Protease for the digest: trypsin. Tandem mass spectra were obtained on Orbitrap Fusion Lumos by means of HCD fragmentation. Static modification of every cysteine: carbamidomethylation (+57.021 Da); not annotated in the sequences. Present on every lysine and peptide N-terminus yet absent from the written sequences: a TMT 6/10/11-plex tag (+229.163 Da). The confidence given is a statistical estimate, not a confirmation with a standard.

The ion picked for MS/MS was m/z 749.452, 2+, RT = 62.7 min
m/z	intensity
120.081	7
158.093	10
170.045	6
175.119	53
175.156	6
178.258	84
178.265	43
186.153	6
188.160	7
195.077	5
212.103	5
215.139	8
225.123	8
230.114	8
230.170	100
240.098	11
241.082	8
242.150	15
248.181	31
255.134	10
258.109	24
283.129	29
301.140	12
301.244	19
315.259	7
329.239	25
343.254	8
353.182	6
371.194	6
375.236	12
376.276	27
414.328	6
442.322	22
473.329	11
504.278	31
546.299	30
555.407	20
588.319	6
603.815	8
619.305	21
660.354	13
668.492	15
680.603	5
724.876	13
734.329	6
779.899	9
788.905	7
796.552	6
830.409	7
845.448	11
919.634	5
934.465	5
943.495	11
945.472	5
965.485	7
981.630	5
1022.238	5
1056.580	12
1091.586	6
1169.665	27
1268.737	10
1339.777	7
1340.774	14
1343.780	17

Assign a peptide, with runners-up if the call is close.
VLLLQQGLNDR [firm, 99%]

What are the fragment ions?
158.093  y1-NH3+
175.119  y1+
230.170  cleaved tag
301.244  a1+
329.239  b1+
414.328  a2+
442.322  b2+
555.407  b3+
668.492  b4+
796.552  b5+
830.409  y7+
943.495  y8+
981.630  b7+
1056.580  y9+
1169.665  y10+

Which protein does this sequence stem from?
Condensin complex subunit 3 isoform X1 (Ncapg, A0A9J7EZH4), residues 246 to 256 (other genes whose proteins hold it: 3).

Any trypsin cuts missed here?
There are none.

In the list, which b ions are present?
b1, b2, b3, b4, b5 and b7.

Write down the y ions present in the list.
y1, y7, y8, y9 and y10.